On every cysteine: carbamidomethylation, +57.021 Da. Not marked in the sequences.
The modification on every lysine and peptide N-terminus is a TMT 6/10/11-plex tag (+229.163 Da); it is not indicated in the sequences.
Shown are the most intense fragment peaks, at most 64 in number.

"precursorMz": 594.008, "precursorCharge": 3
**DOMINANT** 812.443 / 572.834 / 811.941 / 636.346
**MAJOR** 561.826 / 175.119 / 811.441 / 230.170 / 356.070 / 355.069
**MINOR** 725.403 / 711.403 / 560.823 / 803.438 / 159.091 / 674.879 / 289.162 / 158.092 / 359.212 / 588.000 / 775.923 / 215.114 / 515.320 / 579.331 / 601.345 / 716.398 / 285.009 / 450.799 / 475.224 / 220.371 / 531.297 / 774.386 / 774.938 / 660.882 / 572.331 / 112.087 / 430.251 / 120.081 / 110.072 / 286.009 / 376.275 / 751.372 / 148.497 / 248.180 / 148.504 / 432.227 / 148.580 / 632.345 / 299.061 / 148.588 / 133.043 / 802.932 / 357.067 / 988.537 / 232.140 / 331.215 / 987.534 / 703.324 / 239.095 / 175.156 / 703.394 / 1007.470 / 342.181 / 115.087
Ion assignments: 112.087: imm. R-NH3 | 120.081: imm. F | 158.092: y_1-NH3 | 175.119: y_1 | 215.114: y_2-NH3 | 230.170: tag ion | 232.140: y_2 | 359.212: b_1 | 430.251: b_2 | 450.799: b_4^2 | 515.320: b_5^2 | 572.834: b_6^2 | 579.331: y_5 | 588.000: parent-H2O^3 | 601.345: b_7^2 | 636.346: y_6 | 674.879: b_8^2 | 711.403: y_11^2 | 716.398: b_9-H2O^2 | 725.403: b_9^2 | 751.372: y_7 | 774.938: b_10^2
Candidates:
#1 EALKEN[Deamidated]GFTVGR | 0.99
Modified residues: deamidation on N6
Explained intensity: 43%
Cleavages seen: 10 of 11
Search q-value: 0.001
Protein match: ACT domain-containing protein (DQK91_07130, A0A6P1ZK42)
Residues: 57-68
Neutral mass: 1779.002 Da

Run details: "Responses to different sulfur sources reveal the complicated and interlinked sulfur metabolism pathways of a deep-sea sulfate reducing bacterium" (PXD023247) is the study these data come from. The specimen is from Oceanidesulfovibrio marinus. The protein sample was treated with trypsin for digestion. Instrument = Q Exactive Plus; fragmentation = HCD.